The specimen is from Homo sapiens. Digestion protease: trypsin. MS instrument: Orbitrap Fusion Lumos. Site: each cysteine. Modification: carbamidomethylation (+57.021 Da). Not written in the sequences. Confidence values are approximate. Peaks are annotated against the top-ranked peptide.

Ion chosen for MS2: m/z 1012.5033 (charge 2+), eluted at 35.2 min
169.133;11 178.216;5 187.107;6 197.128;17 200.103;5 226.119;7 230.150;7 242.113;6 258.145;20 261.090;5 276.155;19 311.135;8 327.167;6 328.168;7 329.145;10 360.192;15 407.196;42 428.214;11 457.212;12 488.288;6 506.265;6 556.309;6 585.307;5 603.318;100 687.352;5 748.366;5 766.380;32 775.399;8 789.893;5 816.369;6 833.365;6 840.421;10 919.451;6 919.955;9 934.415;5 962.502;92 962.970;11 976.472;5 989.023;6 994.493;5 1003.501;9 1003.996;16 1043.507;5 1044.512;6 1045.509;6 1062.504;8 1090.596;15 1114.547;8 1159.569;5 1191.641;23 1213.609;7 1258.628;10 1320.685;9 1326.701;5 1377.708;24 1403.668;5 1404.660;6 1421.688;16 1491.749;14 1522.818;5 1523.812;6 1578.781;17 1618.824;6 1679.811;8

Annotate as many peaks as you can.
276.155 y2 +EK, 407.196 y3 +M, 506.265 y4 +V, 603.318 y5 +P, 766.380 y6 +Y, 962.502 y8 +PV, 1090.596 y9 +K, 1191.641 y10 +T, 1320.685 y11 +E, 1377.708 y12 +G, 1491.749 y13 +N, 1578.781 y14 +S, 789.893 y14++, 840.421 y15++ +T, 919.451 y17++ +GT, 962.970 y18++ +S, 187.107 b2 +VS, 833.365 b9, 934.415 b10 +T, 1062.504 b11 +K, 1159.569 b12 +P, 1258.628 b13 +V, 1421.688 b14 +Y, 258.145 y2-H2O, 585.307 y5-H2O, 748.366 y6-H2O, 226.119 b3-H2O, 327.167 b4-H2O, 428.214 b5-H2O, 1403.668 b14-H2O, 1404.660 b14-NH3, 1003.501 precursor-H2O++, 1003.996 precursor-NH3++, 169.133 internal-PV-CO, 197.128 internal-PV, 230.150 internal-TK, 261.090 internal-ME, 328.168 internal-PVM, 360.192 internal-PVY, 457.212 internal-PVME, 488.288 internal-KPVY, 556.309 internal-PVYPV, 687.352 internal-PVYPVM, 919.955 y17++ iso1

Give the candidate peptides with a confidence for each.
VSGTTSNGETKPVYPVMEK
Chance of being right: 0.99
Probable co-eluting peptide: STAQQELDGKPASPTPVIVASHTANKEEK (3+, m/z 1011.85): 1043.507 y9, 1114.547 y10, 1213.609 y11, 1326.701 y12, 1522.818 y14